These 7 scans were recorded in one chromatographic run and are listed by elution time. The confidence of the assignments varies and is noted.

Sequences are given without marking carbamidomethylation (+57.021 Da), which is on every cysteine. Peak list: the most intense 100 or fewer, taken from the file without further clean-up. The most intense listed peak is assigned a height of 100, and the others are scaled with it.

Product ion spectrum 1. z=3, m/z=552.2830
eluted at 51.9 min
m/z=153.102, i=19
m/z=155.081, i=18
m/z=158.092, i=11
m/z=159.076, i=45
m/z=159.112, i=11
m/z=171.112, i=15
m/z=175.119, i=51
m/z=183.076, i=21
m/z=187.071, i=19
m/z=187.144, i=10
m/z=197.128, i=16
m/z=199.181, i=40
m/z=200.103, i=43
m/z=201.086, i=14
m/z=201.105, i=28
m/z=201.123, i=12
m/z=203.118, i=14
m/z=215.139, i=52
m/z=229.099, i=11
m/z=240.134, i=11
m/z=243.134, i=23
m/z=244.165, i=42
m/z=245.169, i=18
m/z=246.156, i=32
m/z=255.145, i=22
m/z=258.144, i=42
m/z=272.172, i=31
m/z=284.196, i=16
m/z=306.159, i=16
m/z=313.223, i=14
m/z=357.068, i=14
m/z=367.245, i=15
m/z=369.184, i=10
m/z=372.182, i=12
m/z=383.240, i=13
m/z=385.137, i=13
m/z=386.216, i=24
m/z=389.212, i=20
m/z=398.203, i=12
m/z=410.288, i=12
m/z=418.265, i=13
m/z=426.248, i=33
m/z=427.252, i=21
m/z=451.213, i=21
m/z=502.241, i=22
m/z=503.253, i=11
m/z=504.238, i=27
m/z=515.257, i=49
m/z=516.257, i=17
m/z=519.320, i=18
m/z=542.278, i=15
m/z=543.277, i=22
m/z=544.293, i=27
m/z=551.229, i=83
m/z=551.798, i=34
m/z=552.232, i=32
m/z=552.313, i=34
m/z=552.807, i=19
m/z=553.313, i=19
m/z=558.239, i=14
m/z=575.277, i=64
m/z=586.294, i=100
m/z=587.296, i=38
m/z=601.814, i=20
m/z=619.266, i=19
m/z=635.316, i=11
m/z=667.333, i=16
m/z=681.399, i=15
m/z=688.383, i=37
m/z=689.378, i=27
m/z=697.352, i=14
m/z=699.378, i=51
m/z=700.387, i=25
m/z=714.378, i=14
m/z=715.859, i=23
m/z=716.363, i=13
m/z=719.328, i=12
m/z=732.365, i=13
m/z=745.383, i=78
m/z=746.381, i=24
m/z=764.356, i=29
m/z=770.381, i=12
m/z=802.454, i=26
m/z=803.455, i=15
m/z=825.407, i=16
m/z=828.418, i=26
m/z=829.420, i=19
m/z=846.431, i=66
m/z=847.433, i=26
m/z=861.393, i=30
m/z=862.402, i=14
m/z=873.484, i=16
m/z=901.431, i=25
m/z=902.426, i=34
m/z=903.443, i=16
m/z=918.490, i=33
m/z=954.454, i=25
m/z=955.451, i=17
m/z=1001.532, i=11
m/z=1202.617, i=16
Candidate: KAIGPDDQELAENPR isolated at M+2
Estimated probability: 99%
What each peak is:
* 586.294 = y5
* 699.378 = y6
* 175.119 = y1
* 515.257 = y4
* 587.296 = y5 13C
* 272.172 = y2
* 828.418 = y7
* 954.454 = b9
* 700.387 = y6 13C
* 386.216 = y3
* 255.145 = y2-NH3
* 829.420 = y7 13C
* 955.451 = b9 13C
* 516.257 = y4 13C
* 825.407 = b8
* 697.352 = b7
* 313.223 = b3
* 385.137 = int(GPDD)
* 158.092 = y1-NH3
* 369.184 = y3-NH3

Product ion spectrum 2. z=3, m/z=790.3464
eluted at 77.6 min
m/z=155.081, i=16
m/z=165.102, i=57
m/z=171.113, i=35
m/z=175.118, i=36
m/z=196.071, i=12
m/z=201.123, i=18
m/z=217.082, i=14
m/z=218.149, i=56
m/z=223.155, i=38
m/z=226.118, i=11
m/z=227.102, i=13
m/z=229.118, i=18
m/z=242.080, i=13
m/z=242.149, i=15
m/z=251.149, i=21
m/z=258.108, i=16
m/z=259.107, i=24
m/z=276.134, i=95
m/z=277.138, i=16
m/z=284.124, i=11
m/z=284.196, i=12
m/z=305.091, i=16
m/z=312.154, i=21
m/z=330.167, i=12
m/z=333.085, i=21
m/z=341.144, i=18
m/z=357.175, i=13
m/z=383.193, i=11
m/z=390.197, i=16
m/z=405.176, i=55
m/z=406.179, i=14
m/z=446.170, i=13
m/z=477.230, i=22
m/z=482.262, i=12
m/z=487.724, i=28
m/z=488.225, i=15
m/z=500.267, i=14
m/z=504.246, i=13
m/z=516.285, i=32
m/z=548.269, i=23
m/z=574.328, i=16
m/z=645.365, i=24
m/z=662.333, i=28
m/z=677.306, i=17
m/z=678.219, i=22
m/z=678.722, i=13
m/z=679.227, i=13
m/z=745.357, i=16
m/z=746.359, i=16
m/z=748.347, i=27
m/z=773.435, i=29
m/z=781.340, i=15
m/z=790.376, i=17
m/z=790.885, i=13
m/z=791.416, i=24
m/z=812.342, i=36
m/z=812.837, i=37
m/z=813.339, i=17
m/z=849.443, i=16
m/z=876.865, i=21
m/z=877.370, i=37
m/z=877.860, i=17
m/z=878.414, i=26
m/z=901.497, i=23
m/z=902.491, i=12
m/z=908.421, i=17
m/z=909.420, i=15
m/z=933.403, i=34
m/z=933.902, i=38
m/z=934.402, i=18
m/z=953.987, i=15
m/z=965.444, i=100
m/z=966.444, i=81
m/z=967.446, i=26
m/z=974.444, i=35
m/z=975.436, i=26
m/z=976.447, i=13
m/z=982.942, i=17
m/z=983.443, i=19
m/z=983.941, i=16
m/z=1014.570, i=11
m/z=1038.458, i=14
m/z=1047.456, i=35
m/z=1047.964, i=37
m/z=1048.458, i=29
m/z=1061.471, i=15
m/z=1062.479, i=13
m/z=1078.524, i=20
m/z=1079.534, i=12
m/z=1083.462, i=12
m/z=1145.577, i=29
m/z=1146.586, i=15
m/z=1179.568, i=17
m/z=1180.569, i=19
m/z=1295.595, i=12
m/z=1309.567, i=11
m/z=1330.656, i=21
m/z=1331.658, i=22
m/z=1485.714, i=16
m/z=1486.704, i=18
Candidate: FQEVLEGPGEAESPEAEASGDAK + a sodium ion in place of a proton (+21.982 Da) (site open)
Estimated probability: 90%
What each peak is:
* 276.134 = b2
* 218.149 = y2
* 405.176 = b3
* 933.902 = y19^2 13C
* 1047.964 = y21^2 13C
* 877.370 = y18^2 13C
* 812.342 = y17^2
* 1047.456 = y21^2
* 974.444 = y10
* 933.403 = y19^2
* 1048.458 = y21^2 13C2
* 487.724 = y10^2
* 748.347 = y8
* 259.107 = b2-NH3
* 548.269 = y6
* 477.230 = y5
* 876.865 = y18^2
* 983.443 = y20^2 13C
* 341.144 = int(EGPG)
* 201.123 = y2-NH3
* 934.402 = y19^2 13C2
* 982.942 = y20^2
* 677.306 = y7
* 390.197 = y4
* 983.941 = y20^2 13C2
* 277.138 = b2 13C
* 488.225 = y10^2 13C
* 1061.471 = y11
* 1038.458 = y21-H2O^2
* 406.179 = b3 13C
* 1062.479 = y11 13C
* 357.175 = int(QEV)
* 504.246 = b4
* 284.124 = int(EGP)

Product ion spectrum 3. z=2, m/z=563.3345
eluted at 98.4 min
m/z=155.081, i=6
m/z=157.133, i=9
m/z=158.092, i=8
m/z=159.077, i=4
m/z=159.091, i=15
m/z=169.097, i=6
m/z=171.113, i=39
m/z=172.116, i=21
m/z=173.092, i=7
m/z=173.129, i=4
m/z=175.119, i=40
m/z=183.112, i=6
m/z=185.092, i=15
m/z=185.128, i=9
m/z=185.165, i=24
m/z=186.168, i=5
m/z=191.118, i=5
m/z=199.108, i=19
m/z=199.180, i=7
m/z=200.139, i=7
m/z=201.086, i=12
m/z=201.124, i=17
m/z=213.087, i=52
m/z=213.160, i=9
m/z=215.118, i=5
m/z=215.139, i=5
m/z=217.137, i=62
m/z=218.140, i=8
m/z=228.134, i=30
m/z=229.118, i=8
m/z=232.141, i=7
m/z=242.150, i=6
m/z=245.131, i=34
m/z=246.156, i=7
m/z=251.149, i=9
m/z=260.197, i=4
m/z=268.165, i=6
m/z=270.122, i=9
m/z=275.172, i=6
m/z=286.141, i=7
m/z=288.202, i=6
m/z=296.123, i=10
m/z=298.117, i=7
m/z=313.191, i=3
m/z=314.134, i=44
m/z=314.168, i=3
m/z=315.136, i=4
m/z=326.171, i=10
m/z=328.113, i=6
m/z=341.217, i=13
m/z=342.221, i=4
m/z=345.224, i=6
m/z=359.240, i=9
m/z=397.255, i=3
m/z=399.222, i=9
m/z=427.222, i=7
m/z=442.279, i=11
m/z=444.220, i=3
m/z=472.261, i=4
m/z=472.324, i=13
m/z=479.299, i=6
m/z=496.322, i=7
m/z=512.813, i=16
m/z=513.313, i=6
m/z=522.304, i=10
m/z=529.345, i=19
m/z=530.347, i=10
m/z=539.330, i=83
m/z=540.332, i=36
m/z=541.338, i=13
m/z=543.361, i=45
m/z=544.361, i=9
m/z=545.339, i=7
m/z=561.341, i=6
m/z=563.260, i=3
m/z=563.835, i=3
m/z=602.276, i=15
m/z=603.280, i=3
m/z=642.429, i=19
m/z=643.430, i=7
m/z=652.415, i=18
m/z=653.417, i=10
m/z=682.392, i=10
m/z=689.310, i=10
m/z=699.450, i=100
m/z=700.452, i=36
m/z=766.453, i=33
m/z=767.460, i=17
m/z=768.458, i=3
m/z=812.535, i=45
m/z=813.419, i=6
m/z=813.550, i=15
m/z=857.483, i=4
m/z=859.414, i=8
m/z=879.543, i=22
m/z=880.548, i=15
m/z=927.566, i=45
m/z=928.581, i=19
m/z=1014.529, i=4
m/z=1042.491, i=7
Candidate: TPDLGVALLAR
Estimated probability: 99%
What each peak is:
* 699.450 = y7
* 543.361 = y5
* 927.566 = y9
* 812.535 = y8
* 314.134 = b3
* 175.119 = y1
* 171.113 = a2
* 700.452 = y7 13C
* 228.134 = int(GVA)
* 199.108 = b2
* 642.429 = y6
* 512.813 = y10^2
* 341.217 = int(LGVA)
* 472.324 = y4
* 326.171 = int(PDL)
* 296.123 = b3-H2O
* 544.361 = y5 13C
* 399.222 = a4
* 359.240 = y3
* 158.092 = y1-NH3
* 643.430 = y6 13C
* 246.156 = y2
* 286.141 = a3
* 427.222 = b4
* 513.313 = y10^2 13C
* 342.221 = int(LGVA) 13C
* 315.136 = b3 13C

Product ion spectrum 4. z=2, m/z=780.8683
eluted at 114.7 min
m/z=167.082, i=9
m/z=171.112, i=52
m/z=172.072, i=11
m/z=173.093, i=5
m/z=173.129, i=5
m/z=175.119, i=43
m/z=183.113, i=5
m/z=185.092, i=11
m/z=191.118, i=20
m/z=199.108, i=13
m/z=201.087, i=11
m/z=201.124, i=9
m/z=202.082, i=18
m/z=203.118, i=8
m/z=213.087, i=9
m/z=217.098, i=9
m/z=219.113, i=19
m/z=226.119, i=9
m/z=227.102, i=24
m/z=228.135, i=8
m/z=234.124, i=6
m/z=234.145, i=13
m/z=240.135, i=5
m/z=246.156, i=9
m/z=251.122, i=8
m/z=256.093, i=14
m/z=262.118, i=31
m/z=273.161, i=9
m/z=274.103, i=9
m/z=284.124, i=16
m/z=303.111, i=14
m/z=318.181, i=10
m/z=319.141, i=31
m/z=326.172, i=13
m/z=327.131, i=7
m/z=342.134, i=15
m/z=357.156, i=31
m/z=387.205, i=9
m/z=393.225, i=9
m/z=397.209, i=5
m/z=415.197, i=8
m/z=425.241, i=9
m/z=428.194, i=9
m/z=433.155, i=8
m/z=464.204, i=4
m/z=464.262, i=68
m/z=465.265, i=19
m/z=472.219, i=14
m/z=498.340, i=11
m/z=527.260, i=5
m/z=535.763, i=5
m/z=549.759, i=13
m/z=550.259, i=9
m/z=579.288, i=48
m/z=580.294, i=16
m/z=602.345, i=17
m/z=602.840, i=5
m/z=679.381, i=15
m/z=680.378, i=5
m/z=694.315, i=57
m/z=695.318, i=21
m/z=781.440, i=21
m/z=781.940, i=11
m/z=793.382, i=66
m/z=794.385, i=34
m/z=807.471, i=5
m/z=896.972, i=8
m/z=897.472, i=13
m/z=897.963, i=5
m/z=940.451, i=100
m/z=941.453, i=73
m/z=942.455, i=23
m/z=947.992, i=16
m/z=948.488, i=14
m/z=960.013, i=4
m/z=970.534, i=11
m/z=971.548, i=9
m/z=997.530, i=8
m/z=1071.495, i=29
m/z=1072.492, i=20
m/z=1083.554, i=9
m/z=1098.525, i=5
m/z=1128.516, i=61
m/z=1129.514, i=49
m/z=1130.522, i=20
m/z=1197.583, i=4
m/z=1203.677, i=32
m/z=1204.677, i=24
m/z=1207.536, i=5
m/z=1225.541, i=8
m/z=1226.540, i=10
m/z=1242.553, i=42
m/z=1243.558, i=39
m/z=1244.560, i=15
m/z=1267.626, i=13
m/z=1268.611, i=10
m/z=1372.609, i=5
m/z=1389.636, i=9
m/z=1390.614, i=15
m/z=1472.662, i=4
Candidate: VAFNGMFVDDAFAR isolated at M+1
Estimated probability: 99%
What each peak is:
* 940.451 = y8
* 941.453 = y8 13C
* 464.262 = y4
* 793.382 = y7
* 1128.516 = y10
* 694.315 = y6
* 171.112 = b2
* 1129.514 = y10 13C
* 579.288 = y5
* 175.119 = y1
* 1242.553 = y11
* 1243.558 = y11 13C
* 794.385 = y7 13C
* 319.141 = int(FNG)
* 262.118 = int(FN)
* 1071.495 = y9
* 942.455 = y8 13C2
* 695.318 = y6 13C
* 1072.492 = y9 13C
* 191.118 = int(AF-CO)
* 1130.522 = y10 13C2
* 219.113 = int(AF)
* 465.265 = y4 13C
* 580.294 = y5 13C
* 1244.560 = y11 13C2
* 303.111 = int(NGM)
* 472.219 = b5-NH3
* 172.072 = int(NG)
* 318.181 = b3
* 1226.540 = y11-NH3 13C
* 246.156 = y2
* 1389.636 = y12
* 393.225 = y3
* 1225.541 = y11-NH3
* 415.197 = b4-NH3
* 234.124 = int(FN-CO)
* 1372.609 = y12-NH3

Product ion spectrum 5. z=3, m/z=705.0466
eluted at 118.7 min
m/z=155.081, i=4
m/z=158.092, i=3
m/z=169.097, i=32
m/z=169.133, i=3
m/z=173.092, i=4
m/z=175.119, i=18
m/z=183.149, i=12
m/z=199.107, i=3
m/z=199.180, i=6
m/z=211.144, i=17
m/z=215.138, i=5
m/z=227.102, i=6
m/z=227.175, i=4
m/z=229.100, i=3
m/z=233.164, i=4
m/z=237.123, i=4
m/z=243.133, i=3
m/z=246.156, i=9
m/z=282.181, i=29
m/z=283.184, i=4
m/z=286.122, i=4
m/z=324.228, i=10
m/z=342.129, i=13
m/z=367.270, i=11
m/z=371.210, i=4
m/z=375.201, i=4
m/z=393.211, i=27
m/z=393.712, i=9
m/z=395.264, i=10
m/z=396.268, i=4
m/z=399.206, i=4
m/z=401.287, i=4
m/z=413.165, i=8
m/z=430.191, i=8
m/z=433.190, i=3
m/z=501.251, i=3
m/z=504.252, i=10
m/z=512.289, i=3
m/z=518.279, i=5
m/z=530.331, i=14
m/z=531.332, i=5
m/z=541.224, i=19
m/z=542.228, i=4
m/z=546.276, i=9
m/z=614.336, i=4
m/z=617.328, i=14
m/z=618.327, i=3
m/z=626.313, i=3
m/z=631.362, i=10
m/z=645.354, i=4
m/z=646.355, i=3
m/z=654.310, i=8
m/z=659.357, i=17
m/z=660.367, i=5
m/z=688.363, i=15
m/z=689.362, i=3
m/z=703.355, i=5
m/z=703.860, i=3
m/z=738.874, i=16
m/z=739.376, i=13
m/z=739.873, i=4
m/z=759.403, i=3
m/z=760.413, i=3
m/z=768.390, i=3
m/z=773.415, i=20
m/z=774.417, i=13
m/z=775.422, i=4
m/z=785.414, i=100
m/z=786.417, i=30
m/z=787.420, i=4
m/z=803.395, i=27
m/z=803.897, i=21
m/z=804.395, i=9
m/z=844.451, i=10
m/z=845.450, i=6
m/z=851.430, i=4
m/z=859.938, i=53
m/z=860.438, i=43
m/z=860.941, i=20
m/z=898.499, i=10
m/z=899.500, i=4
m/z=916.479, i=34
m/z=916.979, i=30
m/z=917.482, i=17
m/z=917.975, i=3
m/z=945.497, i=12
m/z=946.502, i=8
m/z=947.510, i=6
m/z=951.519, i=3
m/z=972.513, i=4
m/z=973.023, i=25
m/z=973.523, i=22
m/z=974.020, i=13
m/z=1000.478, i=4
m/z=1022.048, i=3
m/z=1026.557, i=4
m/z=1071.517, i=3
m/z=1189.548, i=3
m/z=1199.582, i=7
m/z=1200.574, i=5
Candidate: no peptide assigned

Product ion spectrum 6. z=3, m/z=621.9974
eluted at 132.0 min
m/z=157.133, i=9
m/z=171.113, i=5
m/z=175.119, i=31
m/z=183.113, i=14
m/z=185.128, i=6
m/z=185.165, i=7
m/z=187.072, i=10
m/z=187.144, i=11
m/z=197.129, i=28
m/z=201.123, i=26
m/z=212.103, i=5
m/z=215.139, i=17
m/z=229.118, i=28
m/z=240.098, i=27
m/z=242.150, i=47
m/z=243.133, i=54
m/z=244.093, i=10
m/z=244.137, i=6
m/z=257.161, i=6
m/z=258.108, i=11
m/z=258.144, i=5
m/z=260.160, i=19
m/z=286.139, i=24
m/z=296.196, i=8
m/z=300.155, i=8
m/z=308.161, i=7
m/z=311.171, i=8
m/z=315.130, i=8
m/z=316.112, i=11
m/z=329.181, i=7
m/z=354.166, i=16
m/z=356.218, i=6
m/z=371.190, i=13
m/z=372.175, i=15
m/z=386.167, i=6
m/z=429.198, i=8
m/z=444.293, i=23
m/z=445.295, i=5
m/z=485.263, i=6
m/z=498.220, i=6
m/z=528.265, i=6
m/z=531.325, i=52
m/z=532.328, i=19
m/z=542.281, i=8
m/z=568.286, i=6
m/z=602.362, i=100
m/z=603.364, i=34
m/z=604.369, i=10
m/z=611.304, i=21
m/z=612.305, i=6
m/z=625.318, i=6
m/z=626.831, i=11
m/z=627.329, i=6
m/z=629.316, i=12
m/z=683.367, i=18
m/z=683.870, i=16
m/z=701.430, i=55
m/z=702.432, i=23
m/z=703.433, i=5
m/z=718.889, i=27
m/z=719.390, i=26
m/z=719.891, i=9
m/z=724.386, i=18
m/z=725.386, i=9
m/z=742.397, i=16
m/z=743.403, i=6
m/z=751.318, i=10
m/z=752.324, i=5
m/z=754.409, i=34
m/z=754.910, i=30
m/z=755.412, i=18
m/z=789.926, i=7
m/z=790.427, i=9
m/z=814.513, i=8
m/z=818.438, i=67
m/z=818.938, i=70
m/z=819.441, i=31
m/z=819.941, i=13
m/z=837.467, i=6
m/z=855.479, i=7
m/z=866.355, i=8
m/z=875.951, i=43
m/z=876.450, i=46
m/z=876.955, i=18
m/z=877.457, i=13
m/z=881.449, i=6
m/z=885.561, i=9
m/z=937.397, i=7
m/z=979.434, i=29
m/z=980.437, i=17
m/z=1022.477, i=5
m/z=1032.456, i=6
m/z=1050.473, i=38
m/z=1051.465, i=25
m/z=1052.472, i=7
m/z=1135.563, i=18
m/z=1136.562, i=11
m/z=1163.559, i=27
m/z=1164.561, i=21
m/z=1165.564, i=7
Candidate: LDGAAAITEDALVASGLVR plus a sodium ion in place of a proton (+21.982 Da), site not determined
Estimated probability: 90%
What each peak is:
* 602.362 = y6
* 818.938 = y17^2 13C
* 818.438 = y17^2
* 701.430 = y7
* 531.325 = y5
* 876.450 = y18^2 13C
* 875.951 = y18^2
* 1050.473 = b11
* 754.409 = y15^2
* 603.364 = y6 13C
* 819.441 = y17^2 13C2
* 175.119 = y1
* 754.910 = y15^2 13C
* 979.434 = b10
* 229.118 = b2
* 197.129 = int(IT-H2O)
* 718.889 = y14^2
* 1163.559 = b12
* 201.123 = a2
* 719.390 = y14^2 13C
* 286.139 = b3
* 444.293 = y4
* 702.432 = y7 13C
* 1164.561 = b12 13C
* 532.328 = y5 13C
* 876.955 = y18^2 13C2
* 1135.563 = a12
* 755.412 = y15^2 13C2
* 683.367 = y13^2
* 215.139 = int(IT)
* 980.437 = b10 13C
* 683.870 = y13^2 13C
* 877.457 = y18^2 13C3
* 819.941 = y17^2 13C3
* 626.831 = y12^2
* 1136.562 = a12 13C
* 187.144 = int(IT-CO)
* 244.093 = int(DGA)
* 604.369 = y6 13C2
* 187.072 = int(DA)
* 157.133 = int(AI-CO)
* 719.891 = y14^2 13C2
* 790.427 = y16^2 13C
* 315.130 = int(DGAA)
* 814.513 = y8
* 300.155 = int(DAL)
* 329.181 = int(ASGL)
* 789.926 = y16^2
* 1165.564 = b12 13C2
* 257.161 = y2-NH3
* 1032.456 = b11-H2O
* 627.329 = y12^2 13C
* 185.128 = int(AI)
* 703.433 = y7 13C2
* 1022.477 = a11
* 171.113 = int(VA)
* 445.295 = y4 13C
* 258.144 = a3

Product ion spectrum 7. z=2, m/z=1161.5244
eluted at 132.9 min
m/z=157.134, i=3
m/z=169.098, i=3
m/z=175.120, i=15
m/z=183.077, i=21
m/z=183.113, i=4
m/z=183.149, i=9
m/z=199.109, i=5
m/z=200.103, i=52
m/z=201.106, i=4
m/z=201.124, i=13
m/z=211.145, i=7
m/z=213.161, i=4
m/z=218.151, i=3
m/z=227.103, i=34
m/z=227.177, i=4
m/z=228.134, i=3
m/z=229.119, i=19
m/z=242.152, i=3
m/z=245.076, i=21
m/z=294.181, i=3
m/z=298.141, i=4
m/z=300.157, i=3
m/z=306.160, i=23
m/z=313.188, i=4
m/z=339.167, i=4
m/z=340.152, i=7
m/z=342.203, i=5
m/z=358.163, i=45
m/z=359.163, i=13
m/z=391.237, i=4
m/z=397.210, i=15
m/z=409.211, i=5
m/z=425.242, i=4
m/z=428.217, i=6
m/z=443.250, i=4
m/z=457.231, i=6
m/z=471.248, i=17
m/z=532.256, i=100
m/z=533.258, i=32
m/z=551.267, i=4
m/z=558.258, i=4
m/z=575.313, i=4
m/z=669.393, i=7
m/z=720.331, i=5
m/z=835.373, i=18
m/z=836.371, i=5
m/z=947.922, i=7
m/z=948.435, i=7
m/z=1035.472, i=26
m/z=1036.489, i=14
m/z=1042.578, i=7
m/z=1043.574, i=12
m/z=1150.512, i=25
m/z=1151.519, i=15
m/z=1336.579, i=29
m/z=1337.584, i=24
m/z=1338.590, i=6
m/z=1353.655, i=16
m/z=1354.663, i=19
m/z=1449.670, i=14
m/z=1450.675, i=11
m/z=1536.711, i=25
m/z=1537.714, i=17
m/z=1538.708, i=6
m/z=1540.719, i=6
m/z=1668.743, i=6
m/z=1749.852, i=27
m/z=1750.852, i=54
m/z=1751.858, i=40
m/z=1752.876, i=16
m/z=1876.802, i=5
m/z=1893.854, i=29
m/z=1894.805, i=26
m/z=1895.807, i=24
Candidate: AQLDPEMSLWDSLTSDPEMR isolated at M+1
Estimated probability: 99%
What each peak is:
* 532.256 = y4
* 200.103 = b2
* 227.103 = int(PE)
* 533.258 = y4 13C
* 1893.854 = y16
* 1336.579 = y11
* 1035.472 = y9
* 1150.512 = y10
* 1536.711 = y13
* 1337.584 = y11 13C
* 306.160 = y2
* 183.077 = b2-NH3
* 229.119 = int(LD)
* 835.373 = y7
* 1537.714 = y13 13C
* 1151.519 = y10 13C
* 175.120 = y1
* 1449.670 = y12
* 201.124 = int(SL)
* 1450.675 = y12 13C
* 948.435 = y8
* 1338.590 = y11 13C2
* 1538.708 = y13 13C2
* 428.217 = b4
* 1876.802 = y16-NH3
* 836.371 = y7 13C
* 199.109 = int(PE-CO)
* 183.113 = int(SL-H2O)
* 558.258 = int(PEMSL)
* 313.188 = b3
* 201.106 = b2 13C
* 242.152 = int(QL)

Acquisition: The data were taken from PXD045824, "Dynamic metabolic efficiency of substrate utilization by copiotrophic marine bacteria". Species listed for the study: Alteromonas macleodii and Ruegeria pomeroyi DSS-3. The sample: strain: DSS-3; material: cells; medium: acetate. Proteins were proteolysed with trypsin. Which instrument? Orbitrap Fusion.